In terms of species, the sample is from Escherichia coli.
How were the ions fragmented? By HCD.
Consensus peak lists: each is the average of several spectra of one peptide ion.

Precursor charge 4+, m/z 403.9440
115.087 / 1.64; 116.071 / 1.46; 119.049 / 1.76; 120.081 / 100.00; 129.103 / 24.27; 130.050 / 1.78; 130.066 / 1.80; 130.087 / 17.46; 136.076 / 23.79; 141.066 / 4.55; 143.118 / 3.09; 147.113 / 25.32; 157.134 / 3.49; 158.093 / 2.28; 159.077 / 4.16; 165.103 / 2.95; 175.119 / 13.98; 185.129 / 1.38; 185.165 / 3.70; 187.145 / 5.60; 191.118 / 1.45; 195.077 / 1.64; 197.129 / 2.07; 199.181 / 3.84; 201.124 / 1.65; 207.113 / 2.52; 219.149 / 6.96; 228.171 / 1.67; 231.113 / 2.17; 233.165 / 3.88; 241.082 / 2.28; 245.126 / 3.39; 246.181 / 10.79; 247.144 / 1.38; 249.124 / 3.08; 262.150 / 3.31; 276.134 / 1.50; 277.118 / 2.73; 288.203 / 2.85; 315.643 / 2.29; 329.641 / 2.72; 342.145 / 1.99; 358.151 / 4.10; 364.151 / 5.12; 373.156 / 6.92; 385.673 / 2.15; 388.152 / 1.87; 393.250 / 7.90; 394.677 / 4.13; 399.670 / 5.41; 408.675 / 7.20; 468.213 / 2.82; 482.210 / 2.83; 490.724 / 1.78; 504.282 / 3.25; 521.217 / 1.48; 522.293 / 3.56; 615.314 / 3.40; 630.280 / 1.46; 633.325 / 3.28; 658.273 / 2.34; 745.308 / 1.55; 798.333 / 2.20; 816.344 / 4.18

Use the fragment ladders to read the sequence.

Taking the precursor at m/z 403.9440 with its charge of 4+, we get a neutral mass of 1611.747 Da.

y ladder as read from the C-terminus, with water plus a proton (19.018) as the base:
y1 147.113: +128.095 = K
y2 246.181: +99.068 = V
y3 393.250: +147.069 = F
y4 522.293: +129.043 = E
Last y ion to MH+: 1090.46 = residues left unassigned

b ladder from the N-terminus, baseline proton = 1.007:
b 358.151: +357.144 = residues left unassigned
b 521.217: +163.066 = Y
b 658.273: +137.056 = H
b 745.308: +87.035 = S
b 816.344: +71.036 = A

From b 816.344, y 522.293 and the neutral mass: 275.12 = possibly F + Q, or K + M(+15.99) (order not shown)

Together the steps give [357.144]YHSA[275.12]EFVK, with each open stretch written as its mass.

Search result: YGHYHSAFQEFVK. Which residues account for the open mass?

357.144: YGH, 357.144 by calculation
275.12: FQ, 275.127 by calculation
Calculated mass 1611.747 Da; observed 1611.747 Da.

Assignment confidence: very strong
Identified fragments: 120.08 (Imm-F), 147.11 (y1), 129.10 (y1-H2O), 136.08 (Imm-Y), 130.09 (y1-NH3), 246.18 (y2), 393.25 (y3), 408.68 (b7²⁺), 219.15 (internal FV-CO), 373.16 (b6²⁺), 399.67 (b7-H2O²⁺), 364.15 (b6-H2O²⁺), 141.07 (internal SA-H2O), 816.34 (b7), 159.08 (internal SA), 358.15 (b3), 522.29 (y4), 633.33 (y5-NH3), 504.28 (y4-H2O), 249.12 (internal EF-CO), 482.21 (b8²⁺), 277.12 (internal EF), 329.64 (b5²⁺), 658.27 (b5), 798.33 (b7-H2O), 197.13 (y3²⁺), 228.17 (y2-H2O), 745.31 (b6), 276.13 (internal FQ), 521.22 (b4), 630.28 (a5), 247.14 (internal FV)